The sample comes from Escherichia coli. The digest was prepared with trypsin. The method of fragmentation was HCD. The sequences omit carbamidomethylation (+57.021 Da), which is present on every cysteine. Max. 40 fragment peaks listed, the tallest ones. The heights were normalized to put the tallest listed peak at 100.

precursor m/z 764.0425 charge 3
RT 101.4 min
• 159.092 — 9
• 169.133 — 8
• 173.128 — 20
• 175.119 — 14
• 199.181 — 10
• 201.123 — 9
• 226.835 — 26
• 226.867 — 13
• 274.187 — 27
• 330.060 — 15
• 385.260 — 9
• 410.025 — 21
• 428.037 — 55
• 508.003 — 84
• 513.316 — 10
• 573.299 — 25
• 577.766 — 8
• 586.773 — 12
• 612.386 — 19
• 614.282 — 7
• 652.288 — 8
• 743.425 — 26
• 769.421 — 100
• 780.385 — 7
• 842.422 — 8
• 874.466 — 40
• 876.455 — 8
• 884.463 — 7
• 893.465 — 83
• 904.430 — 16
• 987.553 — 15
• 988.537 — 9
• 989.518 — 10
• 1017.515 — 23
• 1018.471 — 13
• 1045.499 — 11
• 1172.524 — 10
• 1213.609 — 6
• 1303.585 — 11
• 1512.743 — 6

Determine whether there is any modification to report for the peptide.
Nope.

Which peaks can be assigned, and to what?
{"175.119": "y1", "385.260": "y3", "513.316": "y4", "612.386": "y5", "743.425": "y6", "874.466": "y7", "987.553": "y8", "1045.499": "y19^2", "201.123": "b2", "904.430": "b8", "1018.471": "b10", "1172.524": "b12", "586.773": "b12^2", "1303.585": "b13", "652.288": "b13^2", "577.766": "b12-H2O^2", "173.128": "a2"}

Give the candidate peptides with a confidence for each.
TVDDRPYGGGPGMLMMVQPLR - almost certain, 99%

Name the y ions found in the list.
y1, y3, y4, y5, y6, y7, y8 and y19.

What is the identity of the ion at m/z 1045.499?
The ion observed at m/z 1045.499 is y19^2. It represents the last 19 residues (DDRPYGGGPGMLMMVQPLR), charge 2+.

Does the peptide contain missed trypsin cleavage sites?
The peptide contains none.